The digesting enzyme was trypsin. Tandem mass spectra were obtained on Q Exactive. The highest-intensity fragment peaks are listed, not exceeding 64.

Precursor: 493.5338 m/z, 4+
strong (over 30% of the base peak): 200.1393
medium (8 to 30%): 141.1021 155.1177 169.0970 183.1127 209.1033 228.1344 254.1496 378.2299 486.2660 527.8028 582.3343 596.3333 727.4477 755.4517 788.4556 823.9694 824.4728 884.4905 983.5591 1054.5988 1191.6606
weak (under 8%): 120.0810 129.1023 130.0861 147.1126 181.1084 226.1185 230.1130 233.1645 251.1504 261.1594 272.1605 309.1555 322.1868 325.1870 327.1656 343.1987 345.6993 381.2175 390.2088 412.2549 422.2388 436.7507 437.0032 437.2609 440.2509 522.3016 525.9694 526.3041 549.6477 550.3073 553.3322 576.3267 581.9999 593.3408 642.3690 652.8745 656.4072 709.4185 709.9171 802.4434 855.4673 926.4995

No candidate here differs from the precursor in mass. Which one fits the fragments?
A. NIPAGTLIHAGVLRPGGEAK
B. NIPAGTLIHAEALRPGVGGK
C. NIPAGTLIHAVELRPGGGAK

C - NIPAGTLIHAVELRPGGGAK.

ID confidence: 99%
Labelled peaks: 129.1023 y1-18 | 130.0861 y1-17 | 141.1021 internal PA-28 | 147.1126 y1 | 169.0970 internal PA | 181.1084 internal HA-28 | 200.1393 a2 | 209.1033 internal HA | 226.1185 internal PAG | 228.1344 b2 | 230.1130 internal AGT | 251.1504 internal IH | 254.1496 internal GTL-18 | 272.1605 internal GTL | 322.1868 internal IHA | 325.1870 b3 | 327.1656 internal PAGT | 343.1987 internal AGTL | 378.2299 y8(2+) | 436.7507 y18(4+) | 437.0032 y18(4+)+i | 437.2609 y18(4+)+2i | 440.2509 internal PAGTL | 486.2660 y6 | 525.9694 y16(3+) | 526.3041 y16(3+)+i | 527.8028 y11(2+) | 549.6477 y17(3+) | 553.3322 internal PAGTLI | 581.9999 y18(3+) | 582.3343 y18(3+)+i | 596.3333 y12(2+) | 642.3690 y7 | 652.8745 y13(2+) | 709.4185 y14(2+) | 709.9171 y14(2+)+i | 755.4517 y8 | 788.4556 y16(2+) | 823.9694 y17(2+) | 824.4728 y17(2+)+i | 884.4905 y9 | 983.5591 y10 | 1054.5988 y11 | 1191.6606 y12